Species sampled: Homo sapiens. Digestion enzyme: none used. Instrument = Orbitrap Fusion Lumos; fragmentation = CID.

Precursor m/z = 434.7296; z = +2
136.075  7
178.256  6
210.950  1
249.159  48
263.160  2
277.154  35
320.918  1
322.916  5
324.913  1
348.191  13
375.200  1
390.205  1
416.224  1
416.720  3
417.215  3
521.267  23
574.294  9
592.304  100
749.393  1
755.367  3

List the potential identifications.
LYASGRTT
Match confidence: confident
Other candidates: none

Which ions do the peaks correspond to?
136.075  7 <imm(Y)>
178.256  6 <none>
210.950  1 <none>
249.159  48 <a2>
263.160  2 <none>
277.154  35 <b2>
320.918  1 <none>
322.916  5 <none>
324.913  1 <none>
348.191  13 <b3>
375.200  1 <b7²⁺>
390.205  1 <none>
416.224  1 <y4-H2O>
416.720  3 <none>
417.215  3 <b4-H2O>
521.267  23 <y5>
574.294  9 <y6-H2O>
592.304  100 <y6>
749.393  1 <b7>
755.367  3 <y7>

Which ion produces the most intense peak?
m/z: 592.304 | Ion: y6 | Description: the last 6 residues (ASGRTT), charge 1+

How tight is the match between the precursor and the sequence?
The computed m/z is 434.7298; the error is therefore -0.4 ppm.